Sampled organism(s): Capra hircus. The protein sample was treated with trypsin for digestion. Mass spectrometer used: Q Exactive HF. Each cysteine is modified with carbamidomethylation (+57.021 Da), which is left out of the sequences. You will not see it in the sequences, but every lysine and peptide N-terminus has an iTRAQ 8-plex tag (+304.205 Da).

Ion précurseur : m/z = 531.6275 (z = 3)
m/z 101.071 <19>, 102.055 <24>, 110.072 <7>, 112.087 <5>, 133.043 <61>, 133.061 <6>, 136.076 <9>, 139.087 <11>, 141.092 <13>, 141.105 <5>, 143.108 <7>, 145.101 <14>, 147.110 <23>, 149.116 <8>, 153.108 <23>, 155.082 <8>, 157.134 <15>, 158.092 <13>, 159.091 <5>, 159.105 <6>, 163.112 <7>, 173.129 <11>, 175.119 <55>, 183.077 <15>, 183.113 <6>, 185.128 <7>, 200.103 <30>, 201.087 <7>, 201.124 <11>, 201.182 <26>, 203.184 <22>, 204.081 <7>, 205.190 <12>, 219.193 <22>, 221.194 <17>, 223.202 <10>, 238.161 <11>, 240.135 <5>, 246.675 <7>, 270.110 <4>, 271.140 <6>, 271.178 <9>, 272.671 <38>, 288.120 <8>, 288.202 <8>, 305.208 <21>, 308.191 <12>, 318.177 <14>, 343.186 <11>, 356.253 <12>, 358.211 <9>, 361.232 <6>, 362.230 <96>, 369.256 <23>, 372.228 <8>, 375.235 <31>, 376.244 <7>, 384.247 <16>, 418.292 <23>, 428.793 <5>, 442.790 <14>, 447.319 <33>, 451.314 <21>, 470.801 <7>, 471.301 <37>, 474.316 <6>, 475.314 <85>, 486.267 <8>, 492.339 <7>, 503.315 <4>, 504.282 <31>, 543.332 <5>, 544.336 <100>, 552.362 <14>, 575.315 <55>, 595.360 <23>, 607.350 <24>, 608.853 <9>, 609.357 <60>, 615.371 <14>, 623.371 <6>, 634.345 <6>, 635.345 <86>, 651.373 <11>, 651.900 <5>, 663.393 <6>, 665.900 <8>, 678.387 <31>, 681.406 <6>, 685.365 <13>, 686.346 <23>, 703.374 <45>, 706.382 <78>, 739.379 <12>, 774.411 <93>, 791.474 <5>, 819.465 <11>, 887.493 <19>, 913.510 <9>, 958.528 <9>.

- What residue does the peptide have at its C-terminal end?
  Arginine, i.e. R.

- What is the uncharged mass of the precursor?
  It is 1591.861 Da, since (m/z − 1.00728) × 3 gives that value.

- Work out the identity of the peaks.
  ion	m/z
b(1)	362.230
y(7)	774.411
b(3)	635.345
b(2)	475.314
b(4)	706.382
imm C(cam)	133.043
y(5)	575.315
y(1)	175.119
y(6)	703.374
a(2)	447.319
y(4)	504.282
a(4)	678.387
y(3)	375.235
int(AQ)	200.103
a(3)	607.350
imm E	102.055
y(6)-NH3	686.346
imm Q	101.071
y(8)	887.493
int(AE-H2O)	183.077
int(AI-CO)	157.134
y(1)-NH3	158.092
y(6)-H2O	685.365
y(6)-H2O++	343.186
int(SL)	201.124
b(5)	819.465
int(SL-CO)	173.129
y(9)	958.528
y(2)-NH3	271.178
y(3)-NH3	358.211
y(2)	288.202
y(4)-H2O	486.267
int(AES)	288.120
int(AI)	185.128
int(AE)	201.087
int(AQA)	271.140
int(SL-H2O)	183.113
a(5)	791.474
imm R-NH3	112.087
int(AES-H2O)	270.110

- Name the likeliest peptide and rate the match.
  GLCAIAQAESLR
Est. probability: 0.99
Could also be: n/a